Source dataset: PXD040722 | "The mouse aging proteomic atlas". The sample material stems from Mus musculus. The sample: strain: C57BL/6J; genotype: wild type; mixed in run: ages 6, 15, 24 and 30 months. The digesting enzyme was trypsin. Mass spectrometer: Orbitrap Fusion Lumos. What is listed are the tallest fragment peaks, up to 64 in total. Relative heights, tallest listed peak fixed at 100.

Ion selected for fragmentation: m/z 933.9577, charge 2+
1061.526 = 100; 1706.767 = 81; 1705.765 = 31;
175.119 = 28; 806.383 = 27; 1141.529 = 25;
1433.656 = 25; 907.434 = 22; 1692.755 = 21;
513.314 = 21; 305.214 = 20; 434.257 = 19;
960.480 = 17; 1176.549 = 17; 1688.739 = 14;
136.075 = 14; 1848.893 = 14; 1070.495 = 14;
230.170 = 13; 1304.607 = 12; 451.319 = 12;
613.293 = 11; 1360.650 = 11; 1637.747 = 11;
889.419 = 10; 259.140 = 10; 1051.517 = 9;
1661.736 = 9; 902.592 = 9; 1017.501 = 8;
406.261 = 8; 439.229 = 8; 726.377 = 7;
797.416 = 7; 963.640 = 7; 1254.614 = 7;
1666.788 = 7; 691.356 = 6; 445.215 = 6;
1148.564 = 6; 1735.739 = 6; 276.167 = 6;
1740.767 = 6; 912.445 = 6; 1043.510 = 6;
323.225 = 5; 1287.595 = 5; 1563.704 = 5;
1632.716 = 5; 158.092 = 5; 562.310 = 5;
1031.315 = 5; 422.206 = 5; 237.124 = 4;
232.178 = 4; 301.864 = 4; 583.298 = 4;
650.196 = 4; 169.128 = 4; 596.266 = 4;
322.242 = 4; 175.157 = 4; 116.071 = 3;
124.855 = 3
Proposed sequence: [+304.2071]-Q[+0.9840]EQDTYALSSYTR
Confidence in the match: 99%
Chemical formula: C74[13C]7H124N18[15N]2O30
Intensity explained: 54%
Protein: Acetyl-CoA acetyltransferase, mitochondrial (Acat1, Q8QZT1)
Residues whose order the peaks leave open: none
Ion assignments: 175.119 (y1+), 276.167 (y2+), 439.229 (y3+), 613.293 (y5+), 726.377 (y6+), 797.416 (y7+), 960.480 (y8+), 1061.526 (y9+), 1176.549 (y10+), 1304.607 (y11+), 1433.656 (y12+), 434.257 (b1+), 691.356 (b3+), 806.383 (b4+), 907.434 (b5+), 1070.495 (b6+), 1141.529 (b7+), 1254.614 (b8+), 158.092 (y1-NH3+), 259.140 (y2-NH3+), 422.206 (y3-NH3+), 596.266 (y5-NH3+), 1043.510 (y9-H2O+), 1287.595 (y11-NH3+), 889.419 (b5-H2O+), 406.261 (a1+), 136.075 (Imm-Y), 305.214 (tag ion)